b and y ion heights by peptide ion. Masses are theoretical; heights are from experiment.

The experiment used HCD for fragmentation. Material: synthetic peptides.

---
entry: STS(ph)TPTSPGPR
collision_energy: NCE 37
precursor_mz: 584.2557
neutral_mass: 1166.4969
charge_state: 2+
mz: [175.119,189.087,272.172,329.193,356.193,406.717,426.246,513.278,614.326,711.378,812.426,979.424]
relInt: [2,14,1,2,22,1,26,14,23,100,9,2]
assignment: ["y1","b2","y2","y3","y7^2+","y8^2+","y4","y5","y6","y7","y8","y9"]

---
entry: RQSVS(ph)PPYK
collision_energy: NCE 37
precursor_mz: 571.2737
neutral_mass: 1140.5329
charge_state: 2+
mz: [147.113,285.167,310.176,319.637,368.163,372.199,407.229,471.267,504.282,638.266,735.319,995.435]
relInt: [58,18,31,11,13,1,44,1,100,50,2,4]
assignment: ["y1","b2","y2","b5^2+","b6^2+","b3","y3","b4","y4","b5","b6","b8"]

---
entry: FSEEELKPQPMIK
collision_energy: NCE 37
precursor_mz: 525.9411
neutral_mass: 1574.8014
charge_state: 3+
mz: [147.113,235.108,260.197,357.204,364.150,391.237,421.252,477.794,488.290,493.193,542.315,606.836,616.349,671.358,713.401,714.874,841.496,954.581,1083.623,1212.666]
relInt: [35,19,30,8,2,4,7,2,96,2,2,11,3,6,100,20,26,11,7,4]
assignment: ["y1","b2","y2","y6^2+","b3","y3","y7^2+","y8^2+","y4","b4","y9^2+","y10^2+","y5","y11^2+","y6","y12^2+","y7","y8","y9","y10"]

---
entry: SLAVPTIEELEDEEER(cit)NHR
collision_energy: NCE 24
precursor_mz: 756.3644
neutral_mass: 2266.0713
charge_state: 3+
mz: [201.123,272.160,371.229,426.221,793.340,849.882,900.406,948.932,998.466,1033.985]
relInt: [13,36,13,1,1,1,1,100,8,24]
assignment: ["b2","b3","b4","y3","y12^2+","y13^2+","y14^2+","y15^2+","y16^2+","y17^2+"]